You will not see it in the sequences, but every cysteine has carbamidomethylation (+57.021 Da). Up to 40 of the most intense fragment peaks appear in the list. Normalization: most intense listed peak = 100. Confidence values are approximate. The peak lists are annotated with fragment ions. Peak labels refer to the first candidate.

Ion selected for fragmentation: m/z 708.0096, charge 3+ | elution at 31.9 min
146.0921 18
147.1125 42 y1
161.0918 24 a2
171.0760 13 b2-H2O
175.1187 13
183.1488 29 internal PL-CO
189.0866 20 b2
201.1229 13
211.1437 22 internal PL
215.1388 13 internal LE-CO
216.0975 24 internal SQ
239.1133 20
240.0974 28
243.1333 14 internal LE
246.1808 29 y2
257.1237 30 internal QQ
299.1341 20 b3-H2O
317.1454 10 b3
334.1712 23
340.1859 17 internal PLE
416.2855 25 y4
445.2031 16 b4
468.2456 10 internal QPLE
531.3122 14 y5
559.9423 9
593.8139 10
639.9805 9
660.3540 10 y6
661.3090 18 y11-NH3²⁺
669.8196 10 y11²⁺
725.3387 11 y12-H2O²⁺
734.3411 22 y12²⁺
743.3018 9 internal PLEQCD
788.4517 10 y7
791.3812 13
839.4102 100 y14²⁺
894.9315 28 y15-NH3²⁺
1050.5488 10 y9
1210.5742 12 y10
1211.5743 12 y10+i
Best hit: TSQQPLEQCDFKEN(deam)GLVK
Reliability: high, 99%
Close rivals: none
Modifications: deamidation on N14
Monoisotopic mass: 2121.0048 Da
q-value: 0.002
Protein: Cathelicidin-2 (CATHL2, P19660)
Residues: 88-105
Taxon: Bos taurus
Order not fixed by the main ion series: T1-S2, P5-L6, D10-F11, G15-L16

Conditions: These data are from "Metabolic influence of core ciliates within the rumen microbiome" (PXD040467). Organism: Bos taurus. Recorded for this sample: material: rumen fluid; extract: SDS lysate, in-gel tryptic digest. Protease: trypsin. The data come from Q Exactive HF.